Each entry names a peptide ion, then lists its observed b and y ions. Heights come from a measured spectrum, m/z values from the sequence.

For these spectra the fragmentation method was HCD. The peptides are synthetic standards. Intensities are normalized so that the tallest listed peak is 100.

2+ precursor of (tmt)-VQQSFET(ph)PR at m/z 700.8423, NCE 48
175.119 71 y1
272.172 100 y2
329.239 42 b1
457.297 35 b2
585.356 22 b3
672.388 22 b4
819.456 6 b5
948.499 4 b6

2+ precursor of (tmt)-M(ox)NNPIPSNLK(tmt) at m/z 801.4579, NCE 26
376.276 20 y1
377.206 12 b1
489.360 7 y2
491.249 5 b2
603.403 4 y3
605.291 28 b3
690.435 3 y4
702.344 3 b4
787.488 100 y5
815.428 45 b5
900.572 4 y6
997.624 46 y7
1111.667 6 y8
1113.556 3 b8
1225.710 10 y9
1226.640 8 b9

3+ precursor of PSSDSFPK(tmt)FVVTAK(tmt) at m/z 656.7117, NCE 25
185.092 12 b2
272.124 3 b3
274.684 1 y3²⁺
324.218 1 y4²⁺
376.276 15 y1
387.151 27 b4
447.313 17 y2
474.183 6 b5
538.285 15 b8²⁺
548.361 46 y3
611.819 23 b9²⁺
621.251 12 b6
661.353 58 b10²⁺
674.442 100 y8²⁺
710.887 33 b11²⁺
746.497 16 y5
747.976 18 y9²⁺
761.411 7 b12²⁺
791.492 32 y10²⁺
796.930 4 b13²⁺
849.006 9 y11²⁺
892.522 35 y12²⁺
893.566 18 y6
936.038 27 y13²⁺
1075.562 2 b8
1321.699 2 b10

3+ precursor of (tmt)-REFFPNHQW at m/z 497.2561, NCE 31
193.639 1 b1²⁺
205.097 7 y1
258.161 2 b2²⁺
331.695 2 b3²⁺
333.156 4 y2
386.271 1 b1
405.229 7 b4²⁺
453.755 11 b5²⁺
470.215 1 y3
510.777 100 b6²⁺
579.306 52 b7²⁺
643.336 8 b8²⁺
662.382 1 b3
681.310 2 y5
809.451 6 b4
1020.546 31 b6

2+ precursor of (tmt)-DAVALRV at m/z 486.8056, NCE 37
118.086 7 y1
274.187 4 y2
345.197 34 b1
416.234 27 b2
428.266 45 b6²⁺
458.309 15 y4
515.303 46 b3
557.377 5 y5
586.340 100 b4
628.414 41 y6
699.424 31 b5

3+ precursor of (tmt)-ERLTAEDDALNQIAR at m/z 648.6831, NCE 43
175.119 49 y1
246.156 14 y2
258.161 16 b2²⁺
314.703 1 b3²⁺
359.213 3 b1
359.240 6 y3
365.226 5 b4²⁺
400.745 3 b5²⁺
465.266 11 b6²⁺
487.299 12 y4
515.314 3 b2
522.780 33 b7²⁺
580.293 100 b8²⁺
601.342 29 y5
615.812 50 b9²⁺
672.354 18 b10²⁺
714.426 16 y6
729.375 17 b11²⁺
785.463 28 y7
793.405 4 b12²⁺
849.947 1 b13²⁺
885.465 2 b14²⁺
900.490 15 y8
929.525 2 b6
1015.517 7 y9
1044.552 3 b7
1144.559 4 y10
1159.579 12 b8
1215.596 3 y11
1230.616 5 b9
1316.644 2 y12
1429.728 1 y13

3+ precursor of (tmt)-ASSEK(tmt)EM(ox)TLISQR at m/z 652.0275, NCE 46
175.119 100 y1
301.207 43 b1
303.178 17 y2
388.239 21 b2
390.210 22 y3
475.271 22 b3
481.290 26 b5²⁺
503.294 25 y4
545.811 42 b6²⁺
604.314 38 b4
616.378 77 y5
619.329 6 b7²⁺
669.852 3 b8²⁺
717.425 20 y6
726.394 7 b9²⁺

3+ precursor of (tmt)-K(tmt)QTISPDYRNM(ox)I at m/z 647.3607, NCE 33
294.218 3 b1²⁺
358.247 4 b2²⁺
408.771 13 b3²⁺
462.716 1 y7²⁺
465.313 13 b4²⁺
508.829 16 b5²⁺
614.869 100 b7²⁺
696.400 3 b8²⁺
712.345 27 y5
924.424 3 y7
1011.456 4 y8
1124.541 1 y9

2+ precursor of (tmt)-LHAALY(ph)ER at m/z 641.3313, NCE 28
175.119 68 y1
304.162 9 y2
343.254 100 b1
470.208 16 y7²⁺
480.313 41 b2
489.754 7 b6²⁺
547.191 14 y3
551.350 31 b3
554.276 8 b7²⁺
622.387 17 b4
660.275 16 y4
731.312 29 y5
735.471 15 b5
802.349 41 y6
939.408 86 y7
978.501 9 b6
1107.544 41 b7

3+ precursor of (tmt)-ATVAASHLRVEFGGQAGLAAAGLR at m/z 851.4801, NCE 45
175.119 100 y1
288.203 8 y2
301.207 52 b1
402.255 39 b2
416.262 16 y4
434.248 19 b7²⁺
487.299 16 y5
501.323 33 b3
558.336 12 y6
568.841 8 b9²⁺
572.361 58 b4
643.398 53 b5
671.420 9 y7
728.441 19 y8
730.430 67 b6
799.478 17 y9
813.452 20 b14²⁺
877.481 30 b15²⁺
913.000 11 b16²⁺
941.510 23 b17²⁺
980.573 9 b8
984.559 11 y11
1041.580 23 y12
1188.648 28 y13
1189.661 22 b23²⁺
1317.691 20 y14
1416.759 19 y15

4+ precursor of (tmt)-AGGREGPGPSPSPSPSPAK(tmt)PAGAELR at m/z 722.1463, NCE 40
175.119 49 y1
286.179 7 b4²⁺
288.203 91 y2
301.207 9 b1
350.701 7 b5²⁺
357.201 2 y7²⁺
358.229 2 b2
379.211 4 b6²⁺
415.250 2 b3
417.246 2 y3
427.738 2 b7²⁺
456.248 16 b8²⁺
504.775 7 b9²⁺
535.830 9 y8²⁺
545.304 9 y5
548.291 38 b10²⁺
571.351 4 b4
596.817 4 b11²⁺
616.341 9 y6
619.875 51 y10²⁺
640.333 60 b12²⁺
663.391 9 y11²⁺
688.860 4 b13²⁺
700.394 4 b5
711.917 47 y12²⁺
713.394 100 y7
725.064 44 b19³⁺
732.376 51 b14²⁺
755.433 13 y13²⁺
757.415 4 b6
780.902 2 b15²⁺
781.094 2 b21³⁺
800.101 7 b22³⁺
803.959 36 y14²⁺
823.780 7 b23³⁺
824.418 27 b16²⁺
847.475 11 y15²⁺
862.459 4 y25³⁺
866.794 29 b24³⁺
896.002 22 y16²⁺
904.489 18 b25³⁺
908.463 7 b18²⁺
911.490 44 b8
939.518 4 y17²⁺
988.044 4 y18²⁺
1008.542 9 b9
1065.081 2 y20²⁺
1070.652 7 y8
1093.592 4 y21²⁺
1095.574 9 b10
1135.618 4 b20²⁺
1141.689 9 y9
1238.742 20 y10
1264.675 4 y24²⁺
1279.659 11 b12
1325.774 7 y11
1422.827 11 y12
1463.744 4 b14
1509.859 4 y13
1606.911 4 y14

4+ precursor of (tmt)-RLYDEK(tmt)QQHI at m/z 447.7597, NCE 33
132.102 6 y1
193.639 2 b1²⁺
269.161 12 y2
389.226 13 b4²⁺
421.920 12 b6³⁺
453.748 3 b5²⁺
464.606 35 b7³⁺
506.293 3 y6²⁺
507.293 100 b8³⁺
552.979 20 b9³⁺
563.806 3 y7²⁺
632.377 2 b6²⁺
696.406 5 b7²⁺
760.435 7 b8²⁺
777.446 1 b4